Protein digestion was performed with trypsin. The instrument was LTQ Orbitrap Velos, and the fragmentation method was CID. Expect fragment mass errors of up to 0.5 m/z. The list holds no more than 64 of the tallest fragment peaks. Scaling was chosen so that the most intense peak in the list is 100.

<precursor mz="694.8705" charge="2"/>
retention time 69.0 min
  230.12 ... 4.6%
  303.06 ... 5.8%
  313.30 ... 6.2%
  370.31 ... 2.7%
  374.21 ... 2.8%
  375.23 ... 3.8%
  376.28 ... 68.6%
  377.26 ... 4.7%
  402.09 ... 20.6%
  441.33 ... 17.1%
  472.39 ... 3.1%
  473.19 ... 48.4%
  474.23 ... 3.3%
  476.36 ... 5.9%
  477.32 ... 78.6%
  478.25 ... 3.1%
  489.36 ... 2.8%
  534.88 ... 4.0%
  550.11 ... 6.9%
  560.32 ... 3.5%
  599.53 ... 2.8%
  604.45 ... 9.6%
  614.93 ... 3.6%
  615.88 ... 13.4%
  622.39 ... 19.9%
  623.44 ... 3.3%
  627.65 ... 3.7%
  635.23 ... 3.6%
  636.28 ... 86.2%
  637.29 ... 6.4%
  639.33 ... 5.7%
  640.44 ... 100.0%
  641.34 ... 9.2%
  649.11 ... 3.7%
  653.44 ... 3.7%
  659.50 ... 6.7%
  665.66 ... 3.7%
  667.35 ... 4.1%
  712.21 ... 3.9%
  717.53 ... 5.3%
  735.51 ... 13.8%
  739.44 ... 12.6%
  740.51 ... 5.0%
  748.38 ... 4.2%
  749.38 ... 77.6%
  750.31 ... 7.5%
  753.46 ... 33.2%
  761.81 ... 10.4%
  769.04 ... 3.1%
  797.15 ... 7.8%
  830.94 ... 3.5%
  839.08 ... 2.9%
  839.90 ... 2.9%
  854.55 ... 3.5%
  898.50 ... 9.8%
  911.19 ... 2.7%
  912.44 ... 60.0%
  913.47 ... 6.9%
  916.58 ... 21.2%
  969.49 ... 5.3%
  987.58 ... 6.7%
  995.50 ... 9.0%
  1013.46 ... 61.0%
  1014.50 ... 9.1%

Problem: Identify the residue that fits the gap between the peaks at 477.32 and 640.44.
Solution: For a gap of 163.12, the match is tyrosine (Y), with residue mass 163.06.

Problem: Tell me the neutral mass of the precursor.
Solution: Neutral mass: 1387.726 Da; formula: (m/z − 1.00728) × 2.

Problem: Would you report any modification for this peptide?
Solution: Yes. The peptide carries the following: acetylation on the N-terminus and a TMT 6/10/11-plex tag on K9.

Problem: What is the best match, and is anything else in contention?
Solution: (+42.01)-MEVAYLYTK(+229.16)
Confidence in the match: confident, 99%
Other contenders: none in contention

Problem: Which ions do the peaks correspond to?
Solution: 303.06: b2 | 374.21: a3 | 376.28: y1 | 402.09: b3 | 473.19: b4 | 474.23: b4+i | 477.32: y2 | 478.25: y2+i | 622.39: y3-H2O | 636.28: b5 | 637.29: b5+i | 640.44: y3 | 641.34: y3+i | 735.51: y4-H2O | 749.38: b6 | 750.31: b6+i | 753.46: y4 | 898.50: y5-H2O | 912.44: b7 | 913.47: b7+i | 916.58: y5 | 969.49: y6-H2O | 987.58: y6 | 995.50: b8-H2O | 1013.46: b8 | 1014.50: b8+i

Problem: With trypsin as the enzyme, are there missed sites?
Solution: No.

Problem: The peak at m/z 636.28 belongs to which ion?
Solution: m/z 636.28 is identified as b5, representing the first 5 residues (MEVAY), charge 1+.

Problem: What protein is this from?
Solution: Dynein intermediate chain (PECAL_2P23190, A0A8J2WWZ9), residues 1 to 9.

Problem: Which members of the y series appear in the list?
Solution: y1, y2, y3, y4, y5 and y6.